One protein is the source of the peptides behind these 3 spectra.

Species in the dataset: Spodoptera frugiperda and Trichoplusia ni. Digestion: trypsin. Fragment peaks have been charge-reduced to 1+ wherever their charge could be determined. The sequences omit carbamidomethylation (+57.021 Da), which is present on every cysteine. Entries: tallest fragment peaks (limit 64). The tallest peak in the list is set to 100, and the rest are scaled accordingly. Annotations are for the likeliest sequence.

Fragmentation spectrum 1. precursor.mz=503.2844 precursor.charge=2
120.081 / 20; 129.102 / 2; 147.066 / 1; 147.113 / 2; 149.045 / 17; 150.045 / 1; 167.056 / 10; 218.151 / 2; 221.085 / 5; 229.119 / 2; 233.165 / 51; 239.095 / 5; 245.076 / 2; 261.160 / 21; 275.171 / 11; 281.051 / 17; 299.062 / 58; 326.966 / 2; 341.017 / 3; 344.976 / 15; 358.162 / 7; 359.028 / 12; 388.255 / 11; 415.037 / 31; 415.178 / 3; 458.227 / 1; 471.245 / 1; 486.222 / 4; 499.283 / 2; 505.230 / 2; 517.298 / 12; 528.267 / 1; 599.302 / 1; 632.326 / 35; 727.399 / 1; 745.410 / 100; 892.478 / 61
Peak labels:
147.113 y1
218.151 y2
275.171 y3
388.255 y4
517.298 y5
632.326 y6
745.410 y7
892.478 y8
261.160 b2
129.102 y1-H2O
499.283 y5-H2O
727.399 y7-H2O
233.165 a2
229.119 internal ID
245.076 internal DE
358.162 internal IDE
471.245 internal IDEL
505.230 internal FIDE
120.081 imm. F
Rank 1: IFIDELGAK
Match confidence: 0.99

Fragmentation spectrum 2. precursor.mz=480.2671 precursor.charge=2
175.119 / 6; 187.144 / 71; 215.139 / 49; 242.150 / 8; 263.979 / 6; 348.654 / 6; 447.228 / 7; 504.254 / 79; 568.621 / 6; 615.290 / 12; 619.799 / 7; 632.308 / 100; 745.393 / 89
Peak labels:
175.119 y1
447.228 y4
504.254 y5
632.308 y6
745.393 y7
215.139 b2
615.290 y6-NH3
187.144 a2
242.150 internal IQ
Rank 1: TLIQGSGQR
Match confidence: 0.99

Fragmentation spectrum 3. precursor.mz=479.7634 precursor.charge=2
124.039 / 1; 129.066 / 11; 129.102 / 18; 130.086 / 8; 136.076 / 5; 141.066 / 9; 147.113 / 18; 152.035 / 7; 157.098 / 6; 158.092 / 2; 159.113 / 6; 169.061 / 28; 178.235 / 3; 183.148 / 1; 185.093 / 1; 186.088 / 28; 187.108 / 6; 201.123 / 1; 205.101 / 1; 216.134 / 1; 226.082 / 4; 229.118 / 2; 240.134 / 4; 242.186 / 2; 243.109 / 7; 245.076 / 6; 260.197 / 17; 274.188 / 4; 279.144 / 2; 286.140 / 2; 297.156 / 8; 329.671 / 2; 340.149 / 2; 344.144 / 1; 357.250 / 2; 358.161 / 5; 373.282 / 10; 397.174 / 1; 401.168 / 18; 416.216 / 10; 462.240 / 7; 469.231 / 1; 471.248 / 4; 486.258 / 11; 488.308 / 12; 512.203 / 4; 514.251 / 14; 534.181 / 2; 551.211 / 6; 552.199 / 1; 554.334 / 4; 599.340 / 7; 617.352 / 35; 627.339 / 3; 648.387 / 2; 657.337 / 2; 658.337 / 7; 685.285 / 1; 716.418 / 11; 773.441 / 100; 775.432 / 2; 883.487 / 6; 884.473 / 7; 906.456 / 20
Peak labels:
147.113 y1
260.197 y2
373.282 y3
488.308 y4
617.352 y5
716.418 y6
773.441 y7
186.088 b2
243.109 b3
129.102 y1-H2O
130.086 y1-NH3
242.186 y2-H2O
599.340 y5-H2O
883.487 y8-H2O
884.473 y8-NH3
169.061 b2-NH3
226.082 b3-NH3
158.092 a2
471.248 precursor-NH3^2
157.098 internal GV
201.123 internal VE-CO
229.118 internal VE
245.076 internal ED
286.140 internal GVE
340.149 internal EDI-H2O
344.144 internal VED
358.161 internal EDI
401.168 internal GVED
Rank 1: GQGVEDILK
Match confidence: 0.99

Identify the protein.
phosphoglucomutase (alpha-D-glucose-1,6-bisphosphate-dependent) (LOC113503659, A0A7E5WL71, Trichoplusia ni).

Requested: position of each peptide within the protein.
TLIQGSGQR (206-214), IFIDELGAK (235-243), GQGVEDILK (405-413).

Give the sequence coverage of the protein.
5% of the protein: 27 of 559 residues.